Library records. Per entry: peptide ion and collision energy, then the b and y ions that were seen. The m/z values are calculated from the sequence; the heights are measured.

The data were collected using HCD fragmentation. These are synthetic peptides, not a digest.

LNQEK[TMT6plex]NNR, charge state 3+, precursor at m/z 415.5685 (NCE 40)
175.119 849 y1
228.134 290 b2
289.162 330 y2
380.735 999 y4²⁺
403.205 559 y3
445.256 619 y5²⁺
509.286 619 y6²⁺
566.307 839 y7²⁺
760.463 40 y4
889.505 50 y5

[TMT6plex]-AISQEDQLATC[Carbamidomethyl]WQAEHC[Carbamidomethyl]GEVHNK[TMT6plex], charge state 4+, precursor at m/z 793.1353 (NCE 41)
301.207 559 b1
314.192 170 y3²⁺
376.276 719 y1
414.291 999 b2
490.319 929 y2
501.323 609 b3
536.774 130 y7²⁺
605.303 340 y8²⁺
627.378 689 y3
629.382 909 b4
705.343 160 y10²⁺
726.446 230 y4
758.425 629 b5
862.412 70 y12²⁺
873.452 929 b6
912.510 330 y6
942.428 90 y13²⁺
1001.510 679 b7
1072.541 250 y7
1114.594 110 b8
1185.631 80 b9
1209.600 120 y8
1409.679 70 y10

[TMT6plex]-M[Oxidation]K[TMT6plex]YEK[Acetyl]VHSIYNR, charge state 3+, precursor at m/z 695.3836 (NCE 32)
175.119 869 y1
289.162 100 y2
367.735 140 b2²⁺
377.206 120 b1
395.204 500 y6²⁺
444.738 110 y7²⁺
449.267 110 b3²⁺
452.225 250 y3
513.788 360 b4²⁺
529.791 160 y8²⁺
565.309 230 y4
598.841 549 b5²⁺
648.375 659 b6²⁺
652.341 919 y5
716.905 260 b7²⁺
760.421 140 b8²⁺
789.400 999 y6
854.473 340 y11²⁺
888.469 390 y7
955.516 180 b11²⁺
1058.574 320 y8
1187.617 100 y9

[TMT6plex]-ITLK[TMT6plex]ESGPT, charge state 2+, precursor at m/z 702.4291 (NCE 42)
217.118 340 y2
274.140 60 y3
343.254 929 b1
444.302 999 b2
457.826 300 b4²⁺
522.347 539 b5²⁺
557.386 639 b3
565.863 549 b6²⁺
594.374 430 b7²⁺
642.900 70 b8²⁺
847.472 410 y6
914.644 30 b4
960.556 260 y7
1061.604 460 y8
1187.740 60 b7

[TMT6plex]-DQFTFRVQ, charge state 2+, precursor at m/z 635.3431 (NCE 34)
147.076 350 y1
246.145 200 y2
345.197 659 b1
402.246 50 y3
473.256 200 b2
512.774 999 b6²⁺
549.314 80 y4
562.309 220 b7²⁺
620.324 260 b3
650.362 100 y5
721.372 370 b4
797.430 140 y6
868.440 140 b5
925.489 450 y7

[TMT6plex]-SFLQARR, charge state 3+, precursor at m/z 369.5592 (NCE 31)
175.119 659 y1
201.632 40 y3²⁺
265.662 30 y4²⁺
317.202 290 b1
322.204 60 y5²⁺
331.220 20 y2
395.738 90 y6²⁺
402.257 80 y3
464.271 999 b2
466.779 140 b6²⁺
530.316 60 y4
577.355 280 b3
643.400 20 y5
705.413 70 b4
776.450 50 b5
790.468 20 y6

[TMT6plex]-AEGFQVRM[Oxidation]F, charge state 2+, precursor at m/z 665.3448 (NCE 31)
166.086 40 y1
301.207 230 b1
313.122 120 y2
430.250 370 b2
469.223 40 y3
487.271 140 b3
509.288 999 b7²⁺
582.805 210 b8²⁺
634.340 480 b4
696.350 30 y5
762.398 769 b5
843.418 30 y6
861.467 410 b6
900.440 150 y7
1017.568 30 b7
1029.482 120 y8

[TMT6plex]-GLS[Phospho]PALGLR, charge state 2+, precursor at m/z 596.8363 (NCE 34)
175.119 260 y1
287.192 90 b1
288.203 40 y2
345.224 150 y3
400.276 100 b2
458.309 100 y4
529.346 10 y5
567.274 60 b3
626.398 999 y6
735.364 70 b5
848.448 50 b6
905.469 20 b7
906.481 20 y8
1018.554 20 b8

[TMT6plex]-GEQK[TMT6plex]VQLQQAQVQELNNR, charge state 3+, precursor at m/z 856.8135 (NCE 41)
175.119 310 y1
287.192 110 b1
289.162 170 y2
403.205 130 y3
416.234 250 b2
451.279 470 b4²⁺
500.813 390 b5²⁺
516.289 400 y4
544.293 160 b3
564.843 999 b6²⁺
621.385 350 b7²⁺
645.331 140 y5
685.414 410 b8²⁺
749.443 260 b9²⁺
773.390 190 y6
784.962 200 b10²⁺
848.991 150 b11²⁺
872.458 170 y7
898.525 30 b12²⁺
901.551 90 b4
1000.517 90 y8
1071.554 180 y9
1083.618 20 b15²⁺
1128.678 60 b6
1197.661 40 b17²⁺
1199.613 120 y10
1241.762 30 b7
1327.671 90 y11
1369.820 30 b8
1440.755 50 y12
1568.814 20 y13
1667.882 10 y14

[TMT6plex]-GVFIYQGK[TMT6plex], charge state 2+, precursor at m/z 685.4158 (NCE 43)
287.192 649 b1
376.276 180 y1
386.260 839 b2
433.297 440 y2
533.328 999 b3
561.356 260 y3
646.413 440 b4
724.419 320 y4
809.476 150 b5
837.503 100 y5
937.534 60 b6
984.572 80 y6
994.556 10 b7

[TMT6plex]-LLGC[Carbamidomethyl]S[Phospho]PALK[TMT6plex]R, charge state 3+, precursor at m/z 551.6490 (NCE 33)
175.119 50 y1
266.692 60 y2²⁺
323.234 40 y3²⁺
343.254 40 b1
407.279 999 y5²⁺
456.338 30 b2
673.390 10 b4
739.914 20 b9²⁺

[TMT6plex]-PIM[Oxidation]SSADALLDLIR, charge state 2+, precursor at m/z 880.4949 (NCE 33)
175.119 450 y1
401.287 999 y3
440.307 410 b2
516.314 60 y4
587.342 90 b3
674.374 90 b4
813.519 929 y7
928.546 60 y8
947.471 320 b7
999.583 80 y9
1018.508 150 b8
1086.615 150 y10
1131.592 100 b9
1173.647 140 y11
1244.676 80 b10
1320.683 50 y12
1359.703 240 b11
1472.787 70 b12

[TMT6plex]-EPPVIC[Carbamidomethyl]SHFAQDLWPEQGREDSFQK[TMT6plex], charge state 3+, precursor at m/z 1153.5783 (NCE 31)
359.213 773 b1
376.276 113 y1
456.266 113 b2
575.300 113 b8²⁺
652.387 75 b4
662.346 113 y9²⁺
738.435 340 y4
765.471 151 b5
775.394 358 y11²⁺
805.895 302 b12²⁺
862.437 151 b13²⁺
868.434 132 y12²⁺
924.976 641 y13²⁺
982.504 207 y6
1046.518 132 y15²⁺
1082.037 113 y16²⁺
1149.592 132 b8
1155.571 245 y17²⁺
1224.101 132 y18²⁺
1267.617 151 y19²⁺
1347.632 302 y20²⁺
1361.150 245 b21²⁺
1404.174 207 y21²⁺
1453.708 113 y22²⁺
1502.235 226 y23²⁺
1542.230 170 b24²⁺
1549.781 396 y11
1550.761 999 y24²⁺
1610.783 189 b12
1848.944 132 y13

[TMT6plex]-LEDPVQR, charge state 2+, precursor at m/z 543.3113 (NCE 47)
175.119 500 y1
303.178 80 y2
343.254 170 b1
402.246 20 y3
472.297 210 b2
499.299 999 y4
587.324 579 b3
614.326 10 y5
684.377 70 b4
783.445 20 b5